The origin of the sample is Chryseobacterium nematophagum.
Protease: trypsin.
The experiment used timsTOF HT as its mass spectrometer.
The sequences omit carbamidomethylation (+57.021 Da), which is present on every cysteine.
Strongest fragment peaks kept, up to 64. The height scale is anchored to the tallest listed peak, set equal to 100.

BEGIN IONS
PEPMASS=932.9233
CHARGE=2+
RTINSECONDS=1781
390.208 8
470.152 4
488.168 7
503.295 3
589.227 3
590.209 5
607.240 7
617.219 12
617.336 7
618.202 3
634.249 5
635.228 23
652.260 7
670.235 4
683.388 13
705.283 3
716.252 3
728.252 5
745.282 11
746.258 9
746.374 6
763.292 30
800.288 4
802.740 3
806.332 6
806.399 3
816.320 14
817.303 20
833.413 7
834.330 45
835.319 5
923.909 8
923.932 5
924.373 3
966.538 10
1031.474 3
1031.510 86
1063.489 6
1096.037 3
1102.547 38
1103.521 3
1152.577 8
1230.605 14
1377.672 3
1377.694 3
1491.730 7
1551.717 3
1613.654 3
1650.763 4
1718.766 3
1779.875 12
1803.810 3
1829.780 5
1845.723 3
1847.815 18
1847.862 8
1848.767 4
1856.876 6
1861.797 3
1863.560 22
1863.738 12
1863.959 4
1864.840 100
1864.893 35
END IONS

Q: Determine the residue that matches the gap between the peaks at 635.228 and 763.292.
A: Gap 128.064: glutamine (Q), residue mass 128.059.

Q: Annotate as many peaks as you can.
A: 390.21 (y3+), 503.30 (y4+), 617.34 (y5+), 746.37 (y6+), 833.41 (y7+), 1031.51 (y9+), 1102.55 (y10+), 1230.61 (y11+), 1377.67 (y12+), 1491.73 (y13+), 488.17 (b4+), 635.23 (b5+), 763.29 (b6+), 834.33 (b7+), 1718.77 (y15-NH3+), 470.15 (b4-H2O+), 617.22 (b5-H2O+), 618.20 (b5-NH3+), 745.28 (b6-H2O+), 746.26 (b6-NH3+), 816.32 (b7-H2O+), 817.30 (b7-NH3+), 806.33 (a7+), 923.91 (precursor-H2O++), 1864.84 (precursor+)

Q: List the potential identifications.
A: EDENFQAPTSENIQSR
Confidence in the match: firm, 99%